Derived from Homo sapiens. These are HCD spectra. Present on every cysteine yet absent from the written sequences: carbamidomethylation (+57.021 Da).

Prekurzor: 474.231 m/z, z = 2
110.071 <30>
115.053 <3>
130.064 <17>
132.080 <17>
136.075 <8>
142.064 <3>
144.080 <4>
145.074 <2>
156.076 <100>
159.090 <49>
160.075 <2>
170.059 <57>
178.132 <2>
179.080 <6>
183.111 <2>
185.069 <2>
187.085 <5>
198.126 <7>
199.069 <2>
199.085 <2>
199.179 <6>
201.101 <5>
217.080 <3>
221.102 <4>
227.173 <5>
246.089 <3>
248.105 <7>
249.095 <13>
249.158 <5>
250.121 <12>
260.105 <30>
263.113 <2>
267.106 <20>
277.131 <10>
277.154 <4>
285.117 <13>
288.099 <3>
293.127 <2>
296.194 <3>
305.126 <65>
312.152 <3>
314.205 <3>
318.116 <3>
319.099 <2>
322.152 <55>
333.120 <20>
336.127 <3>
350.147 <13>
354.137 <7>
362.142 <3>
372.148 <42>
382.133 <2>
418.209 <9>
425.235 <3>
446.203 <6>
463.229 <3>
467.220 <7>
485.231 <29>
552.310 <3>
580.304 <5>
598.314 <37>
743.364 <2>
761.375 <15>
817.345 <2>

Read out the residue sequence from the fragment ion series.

The precursor at m/z 474.231 with charge 2+ has a neutral mass of 946.447 Da.

y ladder, starting at 19.018 for water plus a proton, read from the C-terminus:
y1 156.076: +137.058 = H
y2 285.117: +129.041 = E
y3 372.148: +87.031 = S
y4 485.231: +113.083 = L/I
y5 598.314: +113.083 = L/I
y6 761.375: +163.061 = Y
MH+ minus the last y ion: 186.08 = W

Here is the b series, read from the N-terminus and starting from a proton (1.007):
b2 350.147: +349.140 = a gap that could be W + Y
b3 463.229: +113.082 = L/I

WYLLSEH matches; calculated mass 946.455 Da. These steps cannot tell L from I.

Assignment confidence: very high, 99%
Identified fragments: y1 at 156.076 | y2 at 285.117 | y3 at 372.148 | y4 at 485.231 | y5 at 598.314 | y6 at 761.375 | b2 at 350.147 | b3 at 463.229 | y2-H2O at 267.106 | y3-H2O at 354.137 | y4-H2O at 467.220 | y5-H2O at 580.304 | y6-H2O at 743.364 | a2 at 322.152 | internal-SE-H2O at 199.069 | internal-LL-CO at 199.179 | internal-SE at 217.080 | internal-LL at 227.173 | internal-YL-CO at 249.158 | internal-YL at 277.154 | internal-LLS-H2O at 296.194 | internal-LLS at 314.205 | immonium H at 110.071 | immonium Y at 136.075 | immonium W at 159.090